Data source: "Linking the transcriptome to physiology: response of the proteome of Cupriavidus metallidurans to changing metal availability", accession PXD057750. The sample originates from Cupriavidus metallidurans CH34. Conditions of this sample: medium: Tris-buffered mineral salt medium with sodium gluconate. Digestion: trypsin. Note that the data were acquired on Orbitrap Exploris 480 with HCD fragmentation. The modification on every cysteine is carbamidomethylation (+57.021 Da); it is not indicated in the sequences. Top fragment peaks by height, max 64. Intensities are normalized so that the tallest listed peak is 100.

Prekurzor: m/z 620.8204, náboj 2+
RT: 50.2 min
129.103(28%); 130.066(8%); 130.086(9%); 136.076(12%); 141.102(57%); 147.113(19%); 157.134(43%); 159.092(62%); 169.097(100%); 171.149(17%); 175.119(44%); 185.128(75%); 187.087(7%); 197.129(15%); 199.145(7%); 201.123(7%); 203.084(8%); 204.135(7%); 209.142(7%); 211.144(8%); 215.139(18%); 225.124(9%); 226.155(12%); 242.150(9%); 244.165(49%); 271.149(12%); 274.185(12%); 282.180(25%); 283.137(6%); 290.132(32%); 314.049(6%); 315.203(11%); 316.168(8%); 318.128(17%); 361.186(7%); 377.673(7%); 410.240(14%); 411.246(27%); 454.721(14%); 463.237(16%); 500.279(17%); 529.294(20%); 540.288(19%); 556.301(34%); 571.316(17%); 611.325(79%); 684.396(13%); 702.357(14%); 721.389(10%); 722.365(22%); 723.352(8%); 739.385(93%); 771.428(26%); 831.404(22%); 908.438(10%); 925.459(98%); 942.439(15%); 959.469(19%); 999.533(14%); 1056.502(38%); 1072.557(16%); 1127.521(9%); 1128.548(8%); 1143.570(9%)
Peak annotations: {"175.119": "y1", "274.185": "y2", "411.246": "y3", "540.288": "y4", "611.325": "y5", "739.385": "y6", "925.459": "y7", "463.237": "y7^2", "1056.502": "y8", "185.128": "b2", "316.168": "b3", "361.186": "y6-H2O^2", "908.438": "y7-NH3", "454.721": "y7-NH3^2", "157.134": "a2", "203.084": "int. AM", "290.132": "int. MW-CO", "318.128": "int. MW", "159.092": "Imm-W"}
Proposed peptide: LAMWQAEHVR, probability 90%
Chemical formula: C55H85N17O14S | Theoretical neutral mass: 1239.6183 Da | Mass error: +6.4 ppm | Matched intensity: 47% | Cleavages seen: 8 of 9 | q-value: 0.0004 | From protein: Porphobilinogen deaminase (hemC, Q1LJQ4)